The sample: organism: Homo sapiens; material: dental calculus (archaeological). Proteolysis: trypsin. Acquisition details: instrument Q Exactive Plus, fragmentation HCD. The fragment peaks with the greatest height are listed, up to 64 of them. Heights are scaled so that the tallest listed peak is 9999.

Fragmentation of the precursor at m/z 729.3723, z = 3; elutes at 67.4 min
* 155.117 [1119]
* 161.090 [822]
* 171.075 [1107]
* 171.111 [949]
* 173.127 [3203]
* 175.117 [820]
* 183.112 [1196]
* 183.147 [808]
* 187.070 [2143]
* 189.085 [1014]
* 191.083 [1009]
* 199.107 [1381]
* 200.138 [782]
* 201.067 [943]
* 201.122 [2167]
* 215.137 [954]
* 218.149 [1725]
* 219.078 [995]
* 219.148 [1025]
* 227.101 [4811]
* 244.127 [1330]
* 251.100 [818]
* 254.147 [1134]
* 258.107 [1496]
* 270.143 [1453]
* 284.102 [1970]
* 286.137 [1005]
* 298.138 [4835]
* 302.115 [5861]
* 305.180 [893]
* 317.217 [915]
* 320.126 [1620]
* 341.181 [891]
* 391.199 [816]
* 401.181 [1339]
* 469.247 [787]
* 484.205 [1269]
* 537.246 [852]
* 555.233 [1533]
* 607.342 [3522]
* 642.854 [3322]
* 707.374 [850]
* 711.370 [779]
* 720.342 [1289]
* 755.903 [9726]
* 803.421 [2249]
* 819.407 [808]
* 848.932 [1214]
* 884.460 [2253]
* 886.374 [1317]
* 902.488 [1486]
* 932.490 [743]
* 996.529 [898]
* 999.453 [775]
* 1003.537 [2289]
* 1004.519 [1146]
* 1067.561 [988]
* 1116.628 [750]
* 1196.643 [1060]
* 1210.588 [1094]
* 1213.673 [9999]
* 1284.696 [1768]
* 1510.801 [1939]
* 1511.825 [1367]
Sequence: MSTVAGEPEAPLTVNKEDVAK
Probability correct: 99%
Modified residues: none | Formula: C93H156N24O34S | Calculated mass: 2185.0936 Da | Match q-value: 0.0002 | Measured neutral mass: 2185.095 Da | Residues the ladder does not order: M1-S2, G6-E7, N15-D18, A20-K21
Fragment ions:
161.090  internal ST-28
171.075  internal ST-18
171.111  internal VA
187.070  internal GE
189.085  internal ST
191.083  a2
199.107  internal EP-28
200.138  y2-18
201.067  b2-18
201.122  y2-17
215.137  internal LT
218.149  y2
219.078  b2
227.101  internal EP
258.107  internal AGE
286.137  internal DVA
298.138  internal PEA
302.115  b3-18
317.217  y3
320.126  b3
401.181  b4-18
607.342  y11^2
642.854  y12^2
707.374  y13^2
755.903  y14^2
803.421  y7
848.932  y16^2
884.460  y17^2
902.488  y8
1003.537  y9
1116.628  y10
1196.643  y11-17
1213.673  y11
1284.696  y12
1510.801  y14